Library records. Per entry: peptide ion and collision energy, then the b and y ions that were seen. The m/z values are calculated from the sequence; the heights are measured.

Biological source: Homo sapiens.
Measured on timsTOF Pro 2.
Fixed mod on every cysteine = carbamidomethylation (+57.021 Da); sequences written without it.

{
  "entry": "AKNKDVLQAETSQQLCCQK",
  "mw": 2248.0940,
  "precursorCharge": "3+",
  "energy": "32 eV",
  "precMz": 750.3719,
  "ms2": {"314.182": [513, "b3"], "435.202": [619, "y3"], "449.261": [653, "b8++"], "484.780": [726, "b9++"], "526.237": [806, "y8++"], "549.301": [999, "b10++"], "576.760": [519, "y9++"], "595.233": [659, "y4"], "599.825": [566, "b11++"], "641.282": [346, "y10++"], "643.341": [519, "b12++"], "656.373": [593, "b6"], "676.800": [593, "y11++"], "707.370": [473, "b13++"], "708.317": [413, "y5"], "769.457": [393, "b7"], "771.400": [799, "b14++"], "797.372": [420, "y13++"], "827.942": [420, "b15++"], "836.375": [719, "y6"], "897.515": [506, "b8"], "907.957": [806, "b16++"], "964.434": [260, "y7"], "987.972": [539, "b17++"], "1051.466": [420, "y8"], "1052.001": [320, "b18++"], "1097.595": [320, "b10"], "1152.514": [533, "y9"], "1281.556": [153, "y10"], "1285.675": [306, "b12"]}
}

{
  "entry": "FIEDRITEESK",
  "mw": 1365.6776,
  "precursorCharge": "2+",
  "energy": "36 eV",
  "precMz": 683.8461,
  "ms2": {"234.145": [999, "y2"], "261.160": [463, "b2"], "492.230": [367, "y4"], "661.330": [470, "b5"], "862.463": [73, "y7"], "977.490": [463, "y8"], "1004.505": [338, "b8"], "1106.532": [367, "y9"], "1133.547": [242, "b9"], "1220.579": [448, "b10"]}
}

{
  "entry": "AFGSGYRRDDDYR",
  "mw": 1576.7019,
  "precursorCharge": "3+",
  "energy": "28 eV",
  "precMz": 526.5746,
  "ms2": {"338.182": [652, "y2"], "453.209": [645, "y3"], "563.257": [999, "b10++"], "620.771": [229, "b11++"], "680.305": [465, "y11++"]}
}

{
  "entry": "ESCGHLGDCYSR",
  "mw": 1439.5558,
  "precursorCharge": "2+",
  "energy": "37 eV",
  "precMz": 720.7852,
  "ms2": {"571.193": [109, "b5"], "585.245": [613, "y4"], "757.293": [801, "y6"], "856.325": [999, "b8"], "870.377": [356, "y7"], "1016.356": [218, "b9"], "1179.419": [326, "b10"]}
}